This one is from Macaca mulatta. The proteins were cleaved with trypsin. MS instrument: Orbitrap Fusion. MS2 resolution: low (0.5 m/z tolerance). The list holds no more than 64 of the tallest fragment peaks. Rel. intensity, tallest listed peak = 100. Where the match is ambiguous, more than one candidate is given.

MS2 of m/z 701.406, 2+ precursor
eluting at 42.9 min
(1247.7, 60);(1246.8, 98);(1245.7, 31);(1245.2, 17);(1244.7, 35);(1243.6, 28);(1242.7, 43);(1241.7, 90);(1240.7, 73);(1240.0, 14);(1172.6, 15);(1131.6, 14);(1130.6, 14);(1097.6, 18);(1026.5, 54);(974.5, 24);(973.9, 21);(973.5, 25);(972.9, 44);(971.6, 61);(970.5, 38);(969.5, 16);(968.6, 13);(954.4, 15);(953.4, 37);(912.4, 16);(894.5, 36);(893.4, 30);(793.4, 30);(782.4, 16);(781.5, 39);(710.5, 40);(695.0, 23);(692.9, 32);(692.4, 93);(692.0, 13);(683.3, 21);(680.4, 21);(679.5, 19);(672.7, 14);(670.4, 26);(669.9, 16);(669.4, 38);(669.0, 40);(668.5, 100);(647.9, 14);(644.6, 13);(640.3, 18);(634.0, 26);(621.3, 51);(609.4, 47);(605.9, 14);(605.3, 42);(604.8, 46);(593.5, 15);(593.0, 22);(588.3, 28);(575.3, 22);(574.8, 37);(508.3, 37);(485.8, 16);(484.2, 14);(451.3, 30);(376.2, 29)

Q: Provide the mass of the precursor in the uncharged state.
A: The m/z less the proton mass (1.00728), all multiplied by 2, is 1400.797 Da.

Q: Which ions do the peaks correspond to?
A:
y1 451.3
y2 508.3
y3 609.4
y4 710.5
y5 781.5
y6 912.4
y7 969.5
y8 1026.5
b1 376.2
b4 621.3
b6 793.4
b7 894.5
y5 iso1 782.4

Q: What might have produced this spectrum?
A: (tmtpro)-AGGMATTGK(tmtpro), almost certain, 99%

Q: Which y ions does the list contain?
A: y1, y2, y3, y4, y5, y6, y7 and y8.

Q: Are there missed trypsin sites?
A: No, none.